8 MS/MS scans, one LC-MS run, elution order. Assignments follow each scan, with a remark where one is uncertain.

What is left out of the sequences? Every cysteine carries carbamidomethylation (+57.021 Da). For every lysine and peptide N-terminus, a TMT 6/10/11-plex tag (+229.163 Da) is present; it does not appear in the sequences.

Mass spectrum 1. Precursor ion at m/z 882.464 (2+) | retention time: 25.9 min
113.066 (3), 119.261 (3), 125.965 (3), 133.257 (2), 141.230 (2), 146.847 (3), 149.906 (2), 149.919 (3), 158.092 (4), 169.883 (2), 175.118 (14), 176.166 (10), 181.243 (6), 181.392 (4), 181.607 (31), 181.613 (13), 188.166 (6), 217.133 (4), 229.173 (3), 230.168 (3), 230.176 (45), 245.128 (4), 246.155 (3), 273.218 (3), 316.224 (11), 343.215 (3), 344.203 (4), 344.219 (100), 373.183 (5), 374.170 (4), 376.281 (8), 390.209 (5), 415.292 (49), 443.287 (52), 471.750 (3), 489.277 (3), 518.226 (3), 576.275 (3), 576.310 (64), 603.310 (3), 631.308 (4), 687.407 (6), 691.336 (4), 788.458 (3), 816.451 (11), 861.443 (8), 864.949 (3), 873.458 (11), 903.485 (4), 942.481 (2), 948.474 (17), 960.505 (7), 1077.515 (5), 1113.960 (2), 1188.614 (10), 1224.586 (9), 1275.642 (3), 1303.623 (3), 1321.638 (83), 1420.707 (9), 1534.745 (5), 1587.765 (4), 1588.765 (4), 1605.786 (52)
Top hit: NVPFESGIDSVGSAR
Probability correct: 0.99
Other contenders: nothing close
Monoisotopic mass: 1762.9053 Da | Bonds covered: 13 of 14
Fragment matches: {"y1-NH3": 158.092, "y1": 175.118, "int PF-CO": 217.133, "cleaved tag": 230.168, "int PF": 245.128, "y2": 246.155, "a1": 316.224, "b1": 344.219, "y4-NH3": 373.183, "int PFE": 374.170, "y4": 390.209, "a2": 415.292, "b2": 443.287, "y5": 489.277, "int PFESG": 518.226, "y6": 576.310, "int PFESGI": 631.308, "b4": 687.407, "y7": 691.336, "b5": 816.451, "y9": 861.443, "p-H2O 2+": 873.458, "b6": 903.485, "b7-H2O": 942.481, "y10": 948.474, "b7": 960.505, "y11": 1077.515, "b9": 1188.614, "y12": 1224.586, "b10": 1275.642, "y13-H2O": 1303.623, "y13": 1321.638, "y14": 1420.707}

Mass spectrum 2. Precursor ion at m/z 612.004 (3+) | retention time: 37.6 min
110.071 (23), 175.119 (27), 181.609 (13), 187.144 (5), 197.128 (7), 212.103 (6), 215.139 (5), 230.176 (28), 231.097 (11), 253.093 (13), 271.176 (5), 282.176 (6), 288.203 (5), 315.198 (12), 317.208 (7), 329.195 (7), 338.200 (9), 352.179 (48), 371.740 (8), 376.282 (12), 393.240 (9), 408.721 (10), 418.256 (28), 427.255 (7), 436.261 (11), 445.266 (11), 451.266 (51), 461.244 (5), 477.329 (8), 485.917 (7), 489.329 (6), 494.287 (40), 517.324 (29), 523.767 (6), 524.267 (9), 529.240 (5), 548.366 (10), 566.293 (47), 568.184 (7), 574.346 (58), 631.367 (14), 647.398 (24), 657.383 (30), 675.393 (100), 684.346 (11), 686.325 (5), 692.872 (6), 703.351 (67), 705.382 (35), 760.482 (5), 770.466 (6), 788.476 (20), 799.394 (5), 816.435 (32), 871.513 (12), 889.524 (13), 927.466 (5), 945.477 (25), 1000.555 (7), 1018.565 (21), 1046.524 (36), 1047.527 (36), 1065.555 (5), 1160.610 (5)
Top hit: STVGTITEIHDYLR
Probability correct: 0.99
Other contenders: nothing close
Monoisotopic mass: 1832.9835 Da | Bonds covered: 9 of 13
Fragment matches: {"imm. H": 110.071, "y1": 175.119, "int TI-CO": 187.144, "int TI-H2O": 197.128, "int TI": 215.139, "int TE": 231.097, "int HD": 253.093, "y2-NH3": 271.176, "y2": 288.203, "y5 2+": 352.179, "y6 2+": 408.721, "y3": 451.266, "y8 2+": 523.767, "int IHDY": 529.240, "y4": 566.293, "b5-H2O": 657.383, "b5": 675.393, "y5-NH3": 686.325, "y5": 703.351, "b6-H2O": 770.466, "b6": 788.476, "y6": 816.435, "b7-H2O": 871.513, "b7": 889.524, "y7-H2O": 927.466, "y7": 945.477, "b8-H2O": 1000.555, "b8": 1018.565, "y8": 1046.524, "y8 isotope": 1047.527}

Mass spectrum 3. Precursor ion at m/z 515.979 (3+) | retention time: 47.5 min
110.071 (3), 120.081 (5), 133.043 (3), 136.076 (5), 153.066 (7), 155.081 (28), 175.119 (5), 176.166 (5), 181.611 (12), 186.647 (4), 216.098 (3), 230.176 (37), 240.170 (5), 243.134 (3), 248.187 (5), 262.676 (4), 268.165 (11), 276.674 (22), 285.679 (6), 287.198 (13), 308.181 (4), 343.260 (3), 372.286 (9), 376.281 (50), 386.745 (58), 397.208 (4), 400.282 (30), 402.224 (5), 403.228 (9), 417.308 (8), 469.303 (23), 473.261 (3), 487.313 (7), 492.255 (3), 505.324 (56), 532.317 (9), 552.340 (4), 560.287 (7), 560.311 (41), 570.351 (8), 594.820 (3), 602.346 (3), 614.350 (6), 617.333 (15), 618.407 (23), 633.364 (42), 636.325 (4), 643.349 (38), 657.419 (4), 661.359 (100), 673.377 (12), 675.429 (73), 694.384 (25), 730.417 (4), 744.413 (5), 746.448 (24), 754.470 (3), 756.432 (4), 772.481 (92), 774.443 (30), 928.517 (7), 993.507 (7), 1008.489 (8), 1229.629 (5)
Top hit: GLCTLPGLEK
Probability correct: 0.99
Other contenders: nothing close
Monoisotopic mass: 1544.9002 Da | Bonds covered: 9 of 9
Fragment matches: {"imm. C(cam)": 133.043, "int PG": 155.081, "int LE": 243.134, "int LPG": 268.165, "b1": 287.198, "a2": 372.286, "y1": 376.281, "y5 2+": 386.745, "int PGLE": 397.208, "b2": 400.282, "y2-H2O": 487.313, "y2": 505.324, "a3": 532.317, "b3": 560.311, "y3": 618.407, "a4": 633.364, "b4-H2O": 643.349, "y4-H2O": 657.419, "b4": 661.359, "y4": 675.429, "a5": 746.448, "y5-H2O": 754.470, "b5-H2O": 756.432, "y5": 772.481, "b5": 774.443, "b7": 928.517}

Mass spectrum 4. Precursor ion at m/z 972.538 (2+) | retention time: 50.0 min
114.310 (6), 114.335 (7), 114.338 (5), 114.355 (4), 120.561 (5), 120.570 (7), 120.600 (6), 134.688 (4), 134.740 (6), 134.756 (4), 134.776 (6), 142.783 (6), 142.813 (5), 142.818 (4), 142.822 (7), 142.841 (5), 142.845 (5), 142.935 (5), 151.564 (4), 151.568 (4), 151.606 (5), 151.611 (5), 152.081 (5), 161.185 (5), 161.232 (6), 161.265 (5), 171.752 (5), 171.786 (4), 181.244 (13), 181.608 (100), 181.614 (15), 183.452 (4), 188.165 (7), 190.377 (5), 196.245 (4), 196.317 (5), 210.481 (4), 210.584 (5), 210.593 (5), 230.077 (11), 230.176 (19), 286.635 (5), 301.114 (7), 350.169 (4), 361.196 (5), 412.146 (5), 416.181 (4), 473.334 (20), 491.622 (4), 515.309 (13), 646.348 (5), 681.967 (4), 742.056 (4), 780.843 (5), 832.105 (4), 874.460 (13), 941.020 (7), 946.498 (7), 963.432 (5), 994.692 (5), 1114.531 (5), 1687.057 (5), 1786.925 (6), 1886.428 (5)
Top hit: GIDMLDAPVSGGEPK
Probability correct: 0.90
Other contenders: nothing close
Monoisotopic mass: 1943.0440 Da | Bonds covered: 4 of 14
Fragment matches: {"y2": 473.334, "b3": 515.309, "b4": 646.348, "b6": 874.460}

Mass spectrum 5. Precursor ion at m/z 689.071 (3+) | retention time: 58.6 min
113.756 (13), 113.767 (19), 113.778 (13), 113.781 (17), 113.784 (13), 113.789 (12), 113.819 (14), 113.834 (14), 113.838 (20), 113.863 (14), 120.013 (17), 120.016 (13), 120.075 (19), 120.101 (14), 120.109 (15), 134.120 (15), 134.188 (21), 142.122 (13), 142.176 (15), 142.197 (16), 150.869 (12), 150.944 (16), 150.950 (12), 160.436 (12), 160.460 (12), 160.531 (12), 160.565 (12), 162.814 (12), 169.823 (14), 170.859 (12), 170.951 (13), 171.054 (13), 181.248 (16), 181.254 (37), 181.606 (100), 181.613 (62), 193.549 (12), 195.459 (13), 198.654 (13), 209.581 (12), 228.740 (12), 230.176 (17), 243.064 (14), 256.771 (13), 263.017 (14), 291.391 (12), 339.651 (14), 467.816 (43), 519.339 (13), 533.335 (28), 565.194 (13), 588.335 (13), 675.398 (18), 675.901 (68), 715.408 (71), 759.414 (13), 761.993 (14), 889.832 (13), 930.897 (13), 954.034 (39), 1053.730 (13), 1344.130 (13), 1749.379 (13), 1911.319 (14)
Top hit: IKYAMIGDPTGALTR
Probability correct: 0.60
Other contenders: nothing close
Fragment matches: {"b4 2+": 467.816, "b5 2+": 533.335, "b8 2+": 675.901, "y7": 715.408}

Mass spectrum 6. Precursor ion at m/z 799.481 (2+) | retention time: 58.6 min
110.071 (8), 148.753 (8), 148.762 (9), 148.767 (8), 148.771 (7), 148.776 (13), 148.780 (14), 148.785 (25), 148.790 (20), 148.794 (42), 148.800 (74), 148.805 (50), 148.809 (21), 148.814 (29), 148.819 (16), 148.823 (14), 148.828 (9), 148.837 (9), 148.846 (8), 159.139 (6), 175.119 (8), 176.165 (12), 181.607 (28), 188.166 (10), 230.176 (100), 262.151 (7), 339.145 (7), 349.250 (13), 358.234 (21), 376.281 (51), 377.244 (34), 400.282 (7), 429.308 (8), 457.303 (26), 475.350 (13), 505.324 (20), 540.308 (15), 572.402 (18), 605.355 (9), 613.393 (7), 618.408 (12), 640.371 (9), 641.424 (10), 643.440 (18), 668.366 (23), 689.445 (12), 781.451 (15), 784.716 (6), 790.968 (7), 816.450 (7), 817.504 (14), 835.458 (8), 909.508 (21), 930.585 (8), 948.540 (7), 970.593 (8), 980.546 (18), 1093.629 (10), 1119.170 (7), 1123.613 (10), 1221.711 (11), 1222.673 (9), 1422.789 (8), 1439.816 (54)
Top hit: FYQLQAIEK
Probability correct: 0.99
Other contenders: nothing close
Monoisotopic mass: 1596.9281 Da | Bonds covered: 8 of 8
Fragment matches: {"a1": 349.250, "y1": 376.281, "b1": 377.244, "y2": 505.324, "b2": 540.308, "y3": 618.408, "a3": 640.371, "b3": 668.366, "y4": 689.445, "b4": 781.451, "p-NH3 2+": 790.968, "y5": 817.504, "b5": 909.508, "y6": 930.585, "b6": 980.546, "b7": 1093.629, "y8": 1221.711, "b8": 1222.673}

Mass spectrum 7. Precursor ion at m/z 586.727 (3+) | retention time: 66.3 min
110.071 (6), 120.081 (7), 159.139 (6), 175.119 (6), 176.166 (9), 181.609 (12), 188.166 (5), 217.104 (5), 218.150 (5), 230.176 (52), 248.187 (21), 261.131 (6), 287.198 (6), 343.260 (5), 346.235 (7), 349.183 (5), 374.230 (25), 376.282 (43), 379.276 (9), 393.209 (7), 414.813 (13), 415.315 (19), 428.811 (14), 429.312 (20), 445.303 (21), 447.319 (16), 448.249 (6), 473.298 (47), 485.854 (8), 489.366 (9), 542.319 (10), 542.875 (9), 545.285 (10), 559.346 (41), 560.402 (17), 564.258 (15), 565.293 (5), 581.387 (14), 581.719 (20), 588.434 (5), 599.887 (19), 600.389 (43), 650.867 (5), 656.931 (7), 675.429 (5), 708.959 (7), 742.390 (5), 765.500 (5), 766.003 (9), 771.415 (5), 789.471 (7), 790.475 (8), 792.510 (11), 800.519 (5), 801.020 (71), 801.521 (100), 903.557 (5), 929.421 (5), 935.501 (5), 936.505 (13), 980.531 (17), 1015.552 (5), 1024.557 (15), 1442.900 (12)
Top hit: LKGVLNDLAK
Probability correct: 0.90
Other contenders: nothing close
Monoisotopic mass: 1757.1383 Da | Bonds covered: 8 of 9
Fragment matches: {"b1": 343.260, "y1": 376.282, "b3 2+": 379.276, "b4 2+": 428.811, "y2": 447.319, "y3": 560.402, "b7 2+": 599.887, "y4": 675.429, "y5": 789.471}

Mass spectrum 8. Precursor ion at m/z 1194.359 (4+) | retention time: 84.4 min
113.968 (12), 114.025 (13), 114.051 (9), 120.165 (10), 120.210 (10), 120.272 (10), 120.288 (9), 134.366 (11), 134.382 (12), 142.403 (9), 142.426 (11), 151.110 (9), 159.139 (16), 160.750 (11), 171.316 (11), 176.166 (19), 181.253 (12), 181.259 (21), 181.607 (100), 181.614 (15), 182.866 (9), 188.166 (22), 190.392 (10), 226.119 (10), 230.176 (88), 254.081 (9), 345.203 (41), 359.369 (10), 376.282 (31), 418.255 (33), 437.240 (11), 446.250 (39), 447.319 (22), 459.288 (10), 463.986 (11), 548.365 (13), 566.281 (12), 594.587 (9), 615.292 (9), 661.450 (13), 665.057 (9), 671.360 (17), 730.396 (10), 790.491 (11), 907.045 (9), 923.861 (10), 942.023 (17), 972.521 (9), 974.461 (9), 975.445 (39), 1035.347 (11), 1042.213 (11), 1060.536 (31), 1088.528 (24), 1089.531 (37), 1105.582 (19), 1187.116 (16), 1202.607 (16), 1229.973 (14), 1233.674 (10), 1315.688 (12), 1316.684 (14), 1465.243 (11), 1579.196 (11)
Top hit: DTPQSCGLPPIEEYKNDYPDDYNEKAEQELTAK
Probability correct: 0.90
Other contenders: nothing close
Monoisotopic mass: 4773.3779 Da | Bonds covered: 10 of 32
Fragment matches: {"b1": 345.203, "y1": 376.282, "a2": 418.255, "int PPIE": 437.240, "b2": 446.250, "y2": 447.319, "y3": 548.365, "y4": 661.450, "b4": 671.360, "y5": 790.491, "b7": 975.445, "a8": 1060.536, "b8": 1088.528}

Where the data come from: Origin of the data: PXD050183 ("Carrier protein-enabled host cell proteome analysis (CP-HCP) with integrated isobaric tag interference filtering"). The sample was obtained from Escherichia coli. DH5-alpha E. coli grown in LB, lysed, trypsin-digested, TMT-labelled and multiplexed with varying carrier proteome and BSA; analysed on Orbitrap Fusion by data-dependent MS2 or SPS-MS3 with real-time search. Conditions of this sample: strain: DH5-alpha; material: cell lysate digest; medium: LB broth. The protease here was trypsin. Instrument: Orbitrap Fusion (fragmentation by HCD).